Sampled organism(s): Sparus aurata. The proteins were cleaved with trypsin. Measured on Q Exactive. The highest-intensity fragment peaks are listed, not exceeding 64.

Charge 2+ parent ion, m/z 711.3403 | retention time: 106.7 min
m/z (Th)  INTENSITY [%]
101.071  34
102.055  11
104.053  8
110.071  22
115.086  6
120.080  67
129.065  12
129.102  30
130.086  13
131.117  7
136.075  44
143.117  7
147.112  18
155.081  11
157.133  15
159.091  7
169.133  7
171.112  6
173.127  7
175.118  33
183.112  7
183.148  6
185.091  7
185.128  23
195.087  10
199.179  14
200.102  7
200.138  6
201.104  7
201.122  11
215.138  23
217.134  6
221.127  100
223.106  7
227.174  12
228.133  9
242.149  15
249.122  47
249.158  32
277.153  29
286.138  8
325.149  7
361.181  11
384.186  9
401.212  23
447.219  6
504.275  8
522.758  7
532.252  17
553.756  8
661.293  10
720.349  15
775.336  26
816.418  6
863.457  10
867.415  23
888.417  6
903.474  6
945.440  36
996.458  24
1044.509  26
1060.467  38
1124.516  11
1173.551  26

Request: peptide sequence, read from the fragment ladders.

A neutral mass of 1420.666 Da follows from the precursor at m/z 711.3403 with charge 2+.

y-ion ladder, read starting at the C-terminus, from H2O plus a proton (19.018):
y1 175.118: +156.100 = R
y3 401.212: +226.094 = tentatively E + P, order unknown
y4 532.252: +131.040 = M
y5 661.293: +129.041 = E
y6 775.336: +114.043 = N
y7 888.417: +113.081 = L/I
y8 945.440: +57.023 = G
y9 1060.467: +115.027 = D
y10 1173.551: +113.084 = L/I
Remaining mass between the last y ion and MH+: 248.12 = tentatively F + T, order unknown

Together the steps give <gap 248.12>LDGLNEM<gap 226.094>R, with each open stretch written as its mass. Read L as L or I.

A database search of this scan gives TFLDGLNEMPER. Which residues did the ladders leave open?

248.12 = TF (calculated 248.116)
226.094 = PE (calculated 226.095)
The whole peptide comes to 1420.666 Da, against 1420.666 measured.

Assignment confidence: 0.99
Identified fragments:
ion	m/z
y1	175.118
y3	401.212
y4	532.252
y5	661.293
y6	775.336
y7	888.417
y8	945.440
y9	1060.467
y10	1173.551
b2	249.122
y3-NH3	384.186
a2	221.127
int(GL-CO)	143.117
int(GL)	171.112
int(LN-CO)	200.138
int(LN)	228.133
int(LDG)	286.138
imm. E	102.055
imm. M	104.053
imm. F	120.080